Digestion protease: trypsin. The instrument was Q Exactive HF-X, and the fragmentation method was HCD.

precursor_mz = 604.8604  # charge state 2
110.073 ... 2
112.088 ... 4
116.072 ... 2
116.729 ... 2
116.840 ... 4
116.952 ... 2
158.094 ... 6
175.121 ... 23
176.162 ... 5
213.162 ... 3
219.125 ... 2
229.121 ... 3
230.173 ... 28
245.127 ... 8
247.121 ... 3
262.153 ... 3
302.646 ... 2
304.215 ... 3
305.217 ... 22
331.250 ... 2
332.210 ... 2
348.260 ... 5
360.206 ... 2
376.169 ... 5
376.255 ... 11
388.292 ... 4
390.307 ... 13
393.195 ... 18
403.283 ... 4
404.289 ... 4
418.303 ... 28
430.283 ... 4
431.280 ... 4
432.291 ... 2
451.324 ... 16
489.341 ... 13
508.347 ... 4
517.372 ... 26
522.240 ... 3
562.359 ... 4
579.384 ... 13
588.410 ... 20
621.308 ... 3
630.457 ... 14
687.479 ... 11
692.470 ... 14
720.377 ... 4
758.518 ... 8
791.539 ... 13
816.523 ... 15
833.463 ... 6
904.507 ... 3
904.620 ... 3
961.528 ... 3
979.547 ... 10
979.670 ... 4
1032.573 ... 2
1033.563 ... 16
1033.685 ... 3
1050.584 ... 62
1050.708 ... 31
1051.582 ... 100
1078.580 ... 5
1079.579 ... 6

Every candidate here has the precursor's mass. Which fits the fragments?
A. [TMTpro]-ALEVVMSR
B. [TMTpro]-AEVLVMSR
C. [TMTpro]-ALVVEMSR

C = [TMTpro]-ALVVEMSR. b and y ions that find a matching peak: 8 for A, 6 for B and 12 for C.

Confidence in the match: 99%
Explained peaks: y1 (175.121); tag ion (305.217); b3 (588.410); y3 (393.195); b5 (816.523); b2 (489.341); b1 (376.255); b4 (687.479); y2-NH3 (245.127); y1-NH3 (158.094); y7 (833.463); y3-NH3 (376.169); a1 (348.260); immonium R-NH3 (112.088); y6 (720.377); y5 (621.308); y4 (522.240); y2 (262.153); y5-NH3++ (302.646)